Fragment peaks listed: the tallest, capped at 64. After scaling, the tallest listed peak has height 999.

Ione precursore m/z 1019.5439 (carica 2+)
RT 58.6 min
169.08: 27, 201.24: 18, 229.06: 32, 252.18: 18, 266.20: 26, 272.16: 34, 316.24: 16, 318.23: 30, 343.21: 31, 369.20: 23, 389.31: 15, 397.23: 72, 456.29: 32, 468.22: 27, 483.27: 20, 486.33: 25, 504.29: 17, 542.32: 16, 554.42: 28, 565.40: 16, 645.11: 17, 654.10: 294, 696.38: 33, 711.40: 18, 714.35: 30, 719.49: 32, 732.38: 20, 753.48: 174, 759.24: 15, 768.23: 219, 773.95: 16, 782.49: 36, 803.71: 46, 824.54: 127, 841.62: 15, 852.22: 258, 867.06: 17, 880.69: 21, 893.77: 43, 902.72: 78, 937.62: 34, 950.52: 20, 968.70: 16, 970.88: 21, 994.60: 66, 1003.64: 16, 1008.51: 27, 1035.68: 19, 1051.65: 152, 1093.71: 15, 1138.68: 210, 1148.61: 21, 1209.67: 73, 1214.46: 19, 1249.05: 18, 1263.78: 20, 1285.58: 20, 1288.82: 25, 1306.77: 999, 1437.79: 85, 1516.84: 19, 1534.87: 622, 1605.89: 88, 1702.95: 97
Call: FSTPAPMPASGGLAPTVLAPR, probability 0.99
Formula: C92H148N24O26S
Calculated mass: 2037.0717 Da
Error: +0.7 ppm
Matched intensity: 83%
Protein: Synaptopodin 2-like protein (SYNPO2L, A0A6J0TH30)
Residues: 969-989
Taxon: Pogona vitticeps
Residues whose order the peaks leave open: F1-S2, P15-V17, P20-R21
Annotated peaks: 272.16 y2; 318.23 b3-18; 343.21 y3; 456.29 y4; 486.33 b5-18; 504.29 b5; 654.10 y14^2+; 714.35 b7-18; 719.49 y15^2+; 732.38 b7; 753.48 y7; 768.23 y16^2+; 803.71 y17^2+; 824.54 y8; 852.22 y18^2+; 902.72 y19^2+; 937.62 y9; 994.60 y10; 1051.65 y11; 1138.68 y12; 1209.67 y13; 1288.82 y14-18; 1306.77 y14; 1437.79 y15; 1516.84 y16-18; 1534.87 y16; 1605.89 y17; 1702.95 y18

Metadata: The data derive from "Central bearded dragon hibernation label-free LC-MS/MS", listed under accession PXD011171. The biological material was derived from Pogona vitticeps. For digestion, trypsin was used. For these measurements the instrument was Orbitrap Fusion Lumos. Low-resolution MS/MS; allow 0.5 m/z on fragment masses.